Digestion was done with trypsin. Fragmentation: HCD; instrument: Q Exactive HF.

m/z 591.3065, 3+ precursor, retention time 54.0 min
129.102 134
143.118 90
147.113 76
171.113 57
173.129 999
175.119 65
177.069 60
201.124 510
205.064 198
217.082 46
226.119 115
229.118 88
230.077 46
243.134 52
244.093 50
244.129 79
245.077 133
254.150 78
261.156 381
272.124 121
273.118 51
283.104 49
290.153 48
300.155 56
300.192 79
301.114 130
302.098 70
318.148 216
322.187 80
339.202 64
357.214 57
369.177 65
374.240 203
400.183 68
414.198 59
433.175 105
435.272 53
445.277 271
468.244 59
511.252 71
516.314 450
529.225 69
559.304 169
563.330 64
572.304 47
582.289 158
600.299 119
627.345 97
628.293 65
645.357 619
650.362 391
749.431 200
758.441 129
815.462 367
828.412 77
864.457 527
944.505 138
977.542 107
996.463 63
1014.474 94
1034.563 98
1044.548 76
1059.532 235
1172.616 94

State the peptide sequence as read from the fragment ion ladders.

Precursor neutral mass is 1770.898 Da (m/z 591.3065, charge state 3+).

With water plus a proton (19.018) as the starting point, the y ladder from the C-terminus reads:
y1 147.113: +128.095 = K
y2 261.156: +114.043 = N
y3 374.240: +113.084 = L/I
y4 445.277: +71.037 = A
y5 516.314: +71.037 = A
y6 645.357: +129.043 = E
y7 758.441: +113.084 = L/I
y8 815.462: +57.021 = G
y9 944.505: +129.043 = E
y10 1059.532: +115.027 = D
y11 1172.616: +113.084 = L/I
Remainder from the last y ion to MH+: 599.29 = an unassigned stretch

Starting from a proton (1.007), the b series reads from the N-terminus:
b2 201.124: +200.117 = possibly L/I + S, or T + V
b3 300.192: +99.068 = V
b4 357.214: +57.022 = G
b 600.299: +243.085 = possibly D + Q, or E + N, or G + W
b 828.412: +228.113 = possibly D + L/I, or E + V, or M + P
b 1014.474: +186.062 = possibly W, or A + D, or E + G

So far the sequence reads [200.117 Da]VG[243.085 Da]LDEGLEAALNK, with masses in place of the unread parts. L = Leu or Ile.

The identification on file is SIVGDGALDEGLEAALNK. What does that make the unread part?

200.117: SI, 200.116 by calculation
243.085: DGA, 243.086 by calculation
Its calculated mass is 1770.900 Da, and the precursor gives 1770.898.

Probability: 99%
Identified fragments: 147.113 is y1+ | 261.156 is y2+ | 374.240 is y3+ | 445.277 is y4+ | 516.314 is y5+ | 645.357 is y6+ | 758.441 is y7+ | 815.462 is y8+ | 944.505 is y9+ | 1059.532 is y10+ | 1172.616 is y11+ | 201.124 is b2+ | 300.192 is b3+ | 357.214 is b4+ | 600.299 is b7+ | 828.412 is b9+ | 1014.474 is b11+ | 129.102 is y1-H2O+ | 244.129 is y2-NH3+ | 627.345 is y6-H2O+ | 339.202 is b4-H2O+ | 511.252 is b6-H2O+ | 582.289 is b7-H2O+ | 996.463 is b11-H2O+ | 173.129 is a2+ | 572.304 is a7+ | 143.118 is GL-CO internal | 171.113 is GL internal | 217.082 is DE-CO internal | 229.118 is LD internal | 230.077 is GDG internal | 243.134 is LE internal | 244.093 is DGA internal | 245.077 is DE internal | 272.124 is VGD internal | 300.155 is ALD internal | 301.114 is GDGA internal | 302.098 is DEG internal